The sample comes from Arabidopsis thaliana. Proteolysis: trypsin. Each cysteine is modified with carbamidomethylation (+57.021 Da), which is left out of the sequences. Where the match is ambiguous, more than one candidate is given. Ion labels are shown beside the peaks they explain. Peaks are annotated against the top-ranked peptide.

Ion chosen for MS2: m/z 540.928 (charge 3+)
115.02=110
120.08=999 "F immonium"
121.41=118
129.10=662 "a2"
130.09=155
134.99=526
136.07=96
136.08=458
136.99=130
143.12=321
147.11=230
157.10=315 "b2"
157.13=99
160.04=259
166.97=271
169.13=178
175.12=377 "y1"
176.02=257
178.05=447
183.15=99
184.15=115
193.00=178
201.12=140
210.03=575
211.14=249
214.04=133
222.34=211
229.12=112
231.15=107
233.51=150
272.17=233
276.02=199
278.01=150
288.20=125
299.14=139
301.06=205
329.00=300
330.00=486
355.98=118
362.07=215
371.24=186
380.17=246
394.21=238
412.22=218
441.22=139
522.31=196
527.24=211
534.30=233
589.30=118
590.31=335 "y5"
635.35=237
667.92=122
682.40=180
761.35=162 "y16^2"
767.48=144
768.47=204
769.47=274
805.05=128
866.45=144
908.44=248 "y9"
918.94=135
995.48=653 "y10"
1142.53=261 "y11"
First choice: VGAGGHFSGGGFGNLMR
Confidence in the match: probable, 90%
Alternatives: none found
Molecular formula: C70H105N23O20S
Calculated monoisotopic mass: 1619.7627 Da
Matched intensity: 26%
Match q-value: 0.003
Observed mass: 1619.762 Da